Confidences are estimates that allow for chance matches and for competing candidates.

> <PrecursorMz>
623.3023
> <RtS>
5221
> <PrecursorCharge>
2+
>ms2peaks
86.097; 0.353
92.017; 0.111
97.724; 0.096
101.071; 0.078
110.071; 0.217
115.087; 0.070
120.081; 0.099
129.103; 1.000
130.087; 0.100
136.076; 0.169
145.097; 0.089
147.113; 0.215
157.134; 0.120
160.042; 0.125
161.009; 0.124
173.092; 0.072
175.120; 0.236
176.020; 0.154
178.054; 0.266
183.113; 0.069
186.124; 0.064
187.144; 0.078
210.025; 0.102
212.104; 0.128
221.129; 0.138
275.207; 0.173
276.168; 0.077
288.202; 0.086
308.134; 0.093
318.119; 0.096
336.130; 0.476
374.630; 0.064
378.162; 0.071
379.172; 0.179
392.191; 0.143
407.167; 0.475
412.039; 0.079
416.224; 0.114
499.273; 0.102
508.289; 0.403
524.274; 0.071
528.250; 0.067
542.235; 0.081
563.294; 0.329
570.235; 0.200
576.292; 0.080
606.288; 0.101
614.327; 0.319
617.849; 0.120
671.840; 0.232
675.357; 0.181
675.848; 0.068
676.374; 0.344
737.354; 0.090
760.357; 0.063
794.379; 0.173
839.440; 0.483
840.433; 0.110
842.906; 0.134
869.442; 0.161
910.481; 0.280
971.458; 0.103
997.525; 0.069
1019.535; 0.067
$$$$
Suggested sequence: [Gln->pyro-Glu]-QSHAYIFSGPR
Assignment confidence: almost certain
Chemical formula: C57H80N16O16
Error: -3.0 ppm
Matched intensity: 40%
What each peak is:
y7: 839.44
b3: 336.13
b4: 407.17
Imm-L/I: 86.10
y6: 676.37
y5: 563.29
y8: 910.48
y1: 175.12
Imm-H: 110.07
b5: 570.24
a4: 379.17
Imm-Y: 136.08
y4: 416.22
Imm-F: 120.08
b3-H2O: 318.12
a3: 308.13
a5: 542.24
Imm-Q: 101.07
y9²⁺: 524.27

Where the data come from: Sample: Staphylococcus aureus. Recorded for this sample: material: cytoplasmic proteins; method: label-free nanoLC-MS/MS. Digestion of the proteins employed trypsin.